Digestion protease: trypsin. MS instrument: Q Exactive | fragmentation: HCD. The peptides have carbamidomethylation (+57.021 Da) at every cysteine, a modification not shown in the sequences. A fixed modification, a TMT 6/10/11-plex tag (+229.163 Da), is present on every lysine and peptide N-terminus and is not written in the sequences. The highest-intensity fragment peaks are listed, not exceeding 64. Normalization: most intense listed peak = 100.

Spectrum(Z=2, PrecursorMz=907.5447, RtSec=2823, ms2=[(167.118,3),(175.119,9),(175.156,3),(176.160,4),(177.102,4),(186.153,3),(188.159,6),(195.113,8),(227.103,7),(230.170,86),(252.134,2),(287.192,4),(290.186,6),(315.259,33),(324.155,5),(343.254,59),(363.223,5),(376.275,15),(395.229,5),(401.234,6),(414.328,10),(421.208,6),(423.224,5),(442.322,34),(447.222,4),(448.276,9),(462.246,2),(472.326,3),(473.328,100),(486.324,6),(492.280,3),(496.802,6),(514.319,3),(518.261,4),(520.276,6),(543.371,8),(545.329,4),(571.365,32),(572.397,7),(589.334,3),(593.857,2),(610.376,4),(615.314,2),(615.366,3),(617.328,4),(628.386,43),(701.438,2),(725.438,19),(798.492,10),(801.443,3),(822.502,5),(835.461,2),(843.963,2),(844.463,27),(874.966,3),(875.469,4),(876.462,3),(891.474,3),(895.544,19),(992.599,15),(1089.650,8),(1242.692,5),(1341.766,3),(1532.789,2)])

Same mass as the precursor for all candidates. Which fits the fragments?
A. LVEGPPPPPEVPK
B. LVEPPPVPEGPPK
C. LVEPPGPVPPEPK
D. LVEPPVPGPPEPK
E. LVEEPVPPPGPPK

A: LVEGPPPPPEVPK. Matched b and y ions: 19 for A, 6 for B, 11 for C, 6 for D and 6 for E.

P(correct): 99%
Assignments:
- 376.275: y1 +K
- 473.328: y2 +P
- 572.397: y3 +V
- 701.438: y4 +E
- 798.492: y5 +P
- 895.544: y6 +P
- 448.276: y6(2+)
- 992.599: y7 +P
- 496.802: y7(2+)
- 1089.650: y8 +P
- 545.329: y8(2+)
- 593.857: y9(2+) +P
- 343.254: b1 +L
- 442.322: b2 +V
- 571.365: b3 +E
- 628.386: b4 +G
- 725.438: b5 +P
- 1242.692: b10
- 1341.766: b11 +V
- 610.376: b4-18
- 315.259: a1
- 414.328: a2
- 543.371: a3
- 167.118: internal PP-28
- 195.113: internal PP
- 227.103: internal PE
- 252.134: internal GPP
- 324.155: internal PPE
- 421.208: internal PPPE
- 423.224: internal PPEV
- 518.261: internal PPPPE
- 520.276: internal PPPEV
- 615.314: internal PPPPPE
- 617.328: internal PPPPEV
- 230.170: cleaved tag